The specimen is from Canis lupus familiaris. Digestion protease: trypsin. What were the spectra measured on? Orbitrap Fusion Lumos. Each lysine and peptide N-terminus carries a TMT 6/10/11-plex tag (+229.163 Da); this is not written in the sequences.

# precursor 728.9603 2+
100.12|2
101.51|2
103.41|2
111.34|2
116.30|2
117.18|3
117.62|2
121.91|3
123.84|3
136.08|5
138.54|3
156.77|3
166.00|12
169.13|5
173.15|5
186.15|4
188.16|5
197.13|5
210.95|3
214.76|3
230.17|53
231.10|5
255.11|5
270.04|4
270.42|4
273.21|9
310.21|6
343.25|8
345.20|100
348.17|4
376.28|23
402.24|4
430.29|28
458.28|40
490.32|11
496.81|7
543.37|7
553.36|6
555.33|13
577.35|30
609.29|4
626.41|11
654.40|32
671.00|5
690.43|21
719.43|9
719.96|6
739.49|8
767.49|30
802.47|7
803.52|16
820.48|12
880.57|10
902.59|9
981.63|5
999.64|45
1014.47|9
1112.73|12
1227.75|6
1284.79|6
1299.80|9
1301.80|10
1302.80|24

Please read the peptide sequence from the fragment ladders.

The precursor ion (m/z 728.9603, charge 2+) has a neutral mass of 1455.906 Da.

y-ion ladder, read starting at the C-terminus, from H2O plus a proton (19.018):
y1 376.28: +357.26 = K(+229.16)
y2 490.32: +114.04 = N
y3 577.35: +87.03 = S
y4 690.43: +113.08 = L/I
y5 803.52: +113.09 = L/I
y6 902.59: +99.07 = V
y7 999.64: +97.05 = P
y8 1112.73: +113.09 = L/I
From the end of the y ladder to the whole peptide (MH+): 344.18 = D with the terminal +229.16

The b series goes from the N-terminus, and its starting value is a proton (1.007):
b1 345.20: +344.19 = D with the terminal +229.16
b2 458.28: +113.08 = L/I
b3 555.33: +97.05 = P
b4 654.40: +99.07 = V
b5 767.49: +113.09 = L/I
b6 880.57: +113.08 = L/I
End of the b ladder to MH+ - H2O: 558.33 = a gap (residues unknown)

The peptide DLPVLLSNK is the match, with a theoretical mass of 1455.907 Da. The ladders do not distinguish L from I.

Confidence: very high
Matched peaks: 169.13 [internal PV-CO], 197.13 [internal PV], 230.17 [tag ion], 310.21 [internal LPV], 345.20 [b(1)], 376.28 [y(1)], 430.29 [a(2)], 458.28 [b(2)], 490.32 [y(2)], 555.33 [b(3)], 577.35 [y(3)], 626.41 [a(4)], 654.40 [b(4)], 690.43 [y(4)], 719.96 [parent-H2O 2+], 739.49 [a(5)], 767.49 [b(5)], 803.52 [y(5)], 880.57 [b(6)], 902.59 [y(6)], 981.63 [y(7)-H2O], 999.64 [y(7)], 1112.73 [y(8)]